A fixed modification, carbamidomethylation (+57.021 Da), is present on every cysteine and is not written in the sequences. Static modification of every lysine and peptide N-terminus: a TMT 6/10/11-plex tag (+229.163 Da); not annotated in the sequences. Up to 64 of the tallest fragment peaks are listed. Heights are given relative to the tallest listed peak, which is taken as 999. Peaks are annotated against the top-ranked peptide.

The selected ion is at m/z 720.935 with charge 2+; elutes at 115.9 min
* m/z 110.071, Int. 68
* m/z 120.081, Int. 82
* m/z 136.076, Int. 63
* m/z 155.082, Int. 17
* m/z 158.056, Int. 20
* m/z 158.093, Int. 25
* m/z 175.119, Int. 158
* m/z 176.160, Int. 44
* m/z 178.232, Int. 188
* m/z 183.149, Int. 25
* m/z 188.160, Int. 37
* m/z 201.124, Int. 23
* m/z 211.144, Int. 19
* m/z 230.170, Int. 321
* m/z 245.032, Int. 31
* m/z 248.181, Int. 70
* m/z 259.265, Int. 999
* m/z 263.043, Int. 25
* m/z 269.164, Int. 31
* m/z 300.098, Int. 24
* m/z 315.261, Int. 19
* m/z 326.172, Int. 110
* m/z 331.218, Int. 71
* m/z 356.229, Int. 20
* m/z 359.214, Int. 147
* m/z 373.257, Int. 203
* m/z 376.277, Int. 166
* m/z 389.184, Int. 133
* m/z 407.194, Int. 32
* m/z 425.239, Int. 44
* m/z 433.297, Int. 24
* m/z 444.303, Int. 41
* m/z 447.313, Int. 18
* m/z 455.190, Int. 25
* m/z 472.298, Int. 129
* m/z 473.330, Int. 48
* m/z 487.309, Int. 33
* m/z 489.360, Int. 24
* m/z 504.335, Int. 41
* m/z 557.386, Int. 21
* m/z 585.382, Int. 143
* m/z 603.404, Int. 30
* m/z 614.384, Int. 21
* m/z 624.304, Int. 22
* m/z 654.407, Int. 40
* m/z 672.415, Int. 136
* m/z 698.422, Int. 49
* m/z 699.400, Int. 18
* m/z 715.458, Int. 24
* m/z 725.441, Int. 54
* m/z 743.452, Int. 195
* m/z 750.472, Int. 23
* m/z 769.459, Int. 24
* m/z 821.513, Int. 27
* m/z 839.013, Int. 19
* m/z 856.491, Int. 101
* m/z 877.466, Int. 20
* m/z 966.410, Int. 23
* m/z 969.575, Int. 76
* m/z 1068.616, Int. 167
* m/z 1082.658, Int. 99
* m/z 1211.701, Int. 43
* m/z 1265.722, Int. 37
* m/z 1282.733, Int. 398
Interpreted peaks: 158.093 is y1-NH3, 175.119 is y1, 230.170 is intact tag, 326.172 is internal-PLD, 331.218 is a1, 356.229 is y3-NH3, 359.214 is b1, 373.257 is y3, 425.239 is internal-PLDV, 444.303 is a2, 472.298 is b2, 557.386 is a3, 585.382 is b3, 654.407 is b4-H2O, 672.415 is b4, 698.422 is y6, 715.458 is a5, 725.441 is b5-H2O, 743.452 is b5, 769.459 is y7, 856.491 is y8, 969.575 is y9, 1068.616 is b8, 1082.658 is y10
Proposed sequence: ELLSAPLDVVR (prob. 99%)
Explained intensity: 44%
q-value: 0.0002
Protein: Putative monooxygenase YcnE (ycnE, P94425)
Order not fixed by the main ion series: P6-D8

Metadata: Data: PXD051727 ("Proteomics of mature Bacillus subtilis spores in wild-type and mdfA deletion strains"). Derived from Bacillus subtilis PY79. Protease used: trypsin. The spectra were recorded on Orbitrap Fusion.